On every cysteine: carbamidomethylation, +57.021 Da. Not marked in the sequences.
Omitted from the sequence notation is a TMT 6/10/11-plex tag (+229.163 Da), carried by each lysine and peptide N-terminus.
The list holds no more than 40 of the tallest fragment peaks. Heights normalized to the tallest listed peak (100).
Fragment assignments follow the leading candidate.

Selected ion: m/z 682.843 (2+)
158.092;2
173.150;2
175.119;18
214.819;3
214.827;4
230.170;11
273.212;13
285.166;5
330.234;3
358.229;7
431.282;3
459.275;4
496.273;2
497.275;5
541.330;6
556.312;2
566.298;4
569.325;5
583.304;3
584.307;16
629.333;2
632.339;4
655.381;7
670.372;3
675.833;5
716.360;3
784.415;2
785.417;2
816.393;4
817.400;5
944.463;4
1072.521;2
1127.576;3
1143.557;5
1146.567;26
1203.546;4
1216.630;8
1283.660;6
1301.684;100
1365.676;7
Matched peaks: 175.119: y1 +R, 358.229: b1 +Q, 459.275: b2 +T, 158.092: y1-NH3, 670.372: b4-CH4SO, 716.360: b4-H2O, 784.415: b5-CH4SO, 944.463: b6-NH3, 330.234: a1, 431.282: a2, 230.170: cleaved tag
Peptide: QTM(+15.99)QNLNDR
Posterior probability: 0.90
Modified residues: oxidation on M3 | Calculated monoisotopic mass: 1363.6717 Da | Explained intensity: 19% | Cleavages seen: 3 of 8 | From protein: Keratin, type I cytoskeletal 24 (KRT24, Q2M2I5) | Protein positions: 142-150 | Protein's organism: Homo sapiens | Precursor neutral mass: 1363.671 Da | Order not shown by the fragments: M3-D8

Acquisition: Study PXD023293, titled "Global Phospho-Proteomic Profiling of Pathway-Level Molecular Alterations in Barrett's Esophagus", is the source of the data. Sample from Homo sapiens. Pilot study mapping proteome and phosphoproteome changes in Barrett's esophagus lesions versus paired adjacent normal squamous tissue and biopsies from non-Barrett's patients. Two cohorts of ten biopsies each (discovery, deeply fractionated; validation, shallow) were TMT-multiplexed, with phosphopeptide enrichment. Sample details: material: esophageal biopsy; multiplexed: Barrett's esophagus, paired adjacent normal and non-Barrett's control biopsies. The digest was prepared with trypsin. Which instrument? Q Exactive HF-X. Processing: isotope clusters collapsed and converted to charge 1; other peaks left as measured.